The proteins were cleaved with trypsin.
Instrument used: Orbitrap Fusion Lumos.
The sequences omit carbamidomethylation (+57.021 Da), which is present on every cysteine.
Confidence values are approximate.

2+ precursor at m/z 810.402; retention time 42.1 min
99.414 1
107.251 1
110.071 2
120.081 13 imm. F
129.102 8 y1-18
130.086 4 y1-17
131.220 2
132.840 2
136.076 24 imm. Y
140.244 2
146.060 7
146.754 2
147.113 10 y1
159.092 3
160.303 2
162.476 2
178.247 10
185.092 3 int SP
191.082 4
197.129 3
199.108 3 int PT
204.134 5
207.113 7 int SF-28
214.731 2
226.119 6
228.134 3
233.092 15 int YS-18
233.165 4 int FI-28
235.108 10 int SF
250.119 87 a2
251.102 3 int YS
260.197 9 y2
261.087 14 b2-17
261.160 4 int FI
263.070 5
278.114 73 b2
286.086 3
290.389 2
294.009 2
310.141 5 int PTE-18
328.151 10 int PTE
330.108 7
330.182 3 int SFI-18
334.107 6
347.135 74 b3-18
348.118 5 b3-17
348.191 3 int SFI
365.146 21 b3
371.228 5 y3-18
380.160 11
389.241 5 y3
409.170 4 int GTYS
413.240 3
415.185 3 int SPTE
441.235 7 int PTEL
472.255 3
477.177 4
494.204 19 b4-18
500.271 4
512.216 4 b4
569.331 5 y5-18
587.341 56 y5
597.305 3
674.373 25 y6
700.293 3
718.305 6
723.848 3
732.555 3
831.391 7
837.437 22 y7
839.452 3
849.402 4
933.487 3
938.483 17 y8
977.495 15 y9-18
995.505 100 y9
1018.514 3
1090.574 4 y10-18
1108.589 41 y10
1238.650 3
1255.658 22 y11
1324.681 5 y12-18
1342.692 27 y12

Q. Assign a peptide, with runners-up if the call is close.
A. NYSFIGTYSPTELK
Confidence: 99%

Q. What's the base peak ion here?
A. It is y9 at m/z 995.505: the last 9 residues (GTYSPTELK), charge 1+.

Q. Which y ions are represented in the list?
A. y1, y2, y3, y5, y6, y7, y8, y9, y10, y11 and y12.

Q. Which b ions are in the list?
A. b2, b3 and b4.